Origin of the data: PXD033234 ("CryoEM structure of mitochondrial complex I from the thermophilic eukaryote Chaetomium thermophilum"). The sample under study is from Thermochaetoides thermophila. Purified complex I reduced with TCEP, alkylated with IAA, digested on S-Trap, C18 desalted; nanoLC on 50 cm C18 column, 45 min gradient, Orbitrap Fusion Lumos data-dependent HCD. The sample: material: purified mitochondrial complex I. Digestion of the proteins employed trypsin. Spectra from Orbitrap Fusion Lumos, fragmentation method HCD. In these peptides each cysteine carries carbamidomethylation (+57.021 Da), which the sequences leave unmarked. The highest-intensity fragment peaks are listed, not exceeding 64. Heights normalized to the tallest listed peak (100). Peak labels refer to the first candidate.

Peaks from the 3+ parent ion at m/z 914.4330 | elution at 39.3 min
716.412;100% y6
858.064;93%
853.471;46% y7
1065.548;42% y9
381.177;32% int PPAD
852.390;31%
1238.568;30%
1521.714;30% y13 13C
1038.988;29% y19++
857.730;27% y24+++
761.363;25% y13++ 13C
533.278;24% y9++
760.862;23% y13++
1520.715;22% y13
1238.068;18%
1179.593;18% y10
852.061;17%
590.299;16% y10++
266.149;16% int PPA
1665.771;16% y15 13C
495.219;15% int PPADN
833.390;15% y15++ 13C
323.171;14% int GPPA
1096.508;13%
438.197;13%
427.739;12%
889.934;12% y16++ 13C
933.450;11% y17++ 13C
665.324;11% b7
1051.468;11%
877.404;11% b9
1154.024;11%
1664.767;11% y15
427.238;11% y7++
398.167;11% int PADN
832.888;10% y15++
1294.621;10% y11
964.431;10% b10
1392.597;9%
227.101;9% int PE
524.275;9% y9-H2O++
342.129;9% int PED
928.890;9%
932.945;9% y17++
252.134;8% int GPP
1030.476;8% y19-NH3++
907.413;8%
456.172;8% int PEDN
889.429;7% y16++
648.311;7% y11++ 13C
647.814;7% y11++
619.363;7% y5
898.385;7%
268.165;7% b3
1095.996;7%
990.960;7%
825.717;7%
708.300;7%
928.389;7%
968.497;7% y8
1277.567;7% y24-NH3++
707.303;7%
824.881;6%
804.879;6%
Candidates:
#1 LGPPADNPDSLGSPEDNPDHPMSLLR | 99%
Mods: none; Elemental formula: C116H181N33O42S; Calculated mass: 2740.2763 Da; Intensity explained: 68%; Bond coverage: 14 of 25; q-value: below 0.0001; Source protein: Modin (CTHT_0021150, G0S8B5); Species: Chaetomium thermophilum; Neutral mass: 2740.277 Da